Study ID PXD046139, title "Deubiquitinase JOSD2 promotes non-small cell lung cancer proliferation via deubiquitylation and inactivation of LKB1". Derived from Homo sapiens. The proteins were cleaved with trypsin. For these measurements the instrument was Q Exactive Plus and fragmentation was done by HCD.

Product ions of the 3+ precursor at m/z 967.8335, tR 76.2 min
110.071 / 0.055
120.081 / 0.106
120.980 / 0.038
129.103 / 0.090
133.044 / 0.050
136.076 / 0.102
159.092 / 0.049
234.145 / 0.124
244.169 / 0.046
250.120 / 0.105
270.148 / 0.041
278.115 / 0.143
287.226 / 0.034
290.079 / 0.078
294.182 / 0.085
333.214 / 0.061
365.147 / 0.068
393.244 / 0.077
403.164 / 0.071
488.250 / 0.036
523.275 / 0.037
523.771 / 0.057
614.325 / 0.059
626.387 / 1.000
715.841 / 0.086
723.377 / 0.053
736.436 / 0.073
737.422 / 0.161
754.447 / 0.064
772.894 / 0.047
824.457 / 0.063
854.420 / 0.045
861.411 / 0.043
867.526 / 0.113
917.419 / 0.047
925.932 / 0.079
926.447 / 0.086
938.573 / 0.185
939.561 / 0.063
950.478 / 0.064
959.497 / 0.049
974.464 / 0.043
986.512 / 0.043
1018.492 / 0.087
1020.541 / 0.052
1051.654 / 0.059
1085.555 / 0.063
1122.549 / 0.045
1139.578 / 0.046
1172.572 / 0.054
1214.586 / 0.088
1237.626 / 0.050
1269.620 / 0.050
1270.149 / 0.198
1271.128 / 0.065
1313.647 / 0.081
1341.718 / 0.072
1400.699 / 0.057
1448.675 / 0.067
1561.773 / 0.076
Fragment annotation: 234.145 (y2 +SK); 333.214 (y3 +V); 626.387 (y6 +PPV); 754.447 (y7 +Q); 867.526 (y8 +L); 938.573 (y9 +A); 1051.654 (y10 +L); 614.325 (b5); 824.457 (b7 +PL); 1085.555 (b9 +TC(cam)); 1214.586 (b10 +E); 1448.675 (b12 +FS); 1561.773 (b13 +I); 861.411 (b14(2+) +C(cam)); 925.932 (b15(2+) +E); 129.103 (y1-H2O); 736.436 (y7-H2O); 737.422 (y7-NH3); 715.841 (b12-H2O(2+)); 290.079 (int(C(cam)E)); 294.182 (int(PPV)); 403.164 (int(IC(cam)E)); 110.071 (imm H); 120.081 (imm F); 133.044 (imm C(cam)); 136.076 (imm Y)
Best candidate: YLSHLPLTC(cam)EFSIC(cam)ELALQPPVVSK [99%]
Mods: carbamidomethylation on C9 and carbamidomethylation on C14; Error: -1.0 ppm; Intensity explained: 59%; Backbone bonds with an ion: 14 of 24; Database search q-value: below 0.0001; From protein: E3 ubiquitin-protein ligase RNF10 (RNF10, Q8N5U6); Residues: 563-587; Neutral mass: 2900.479 Da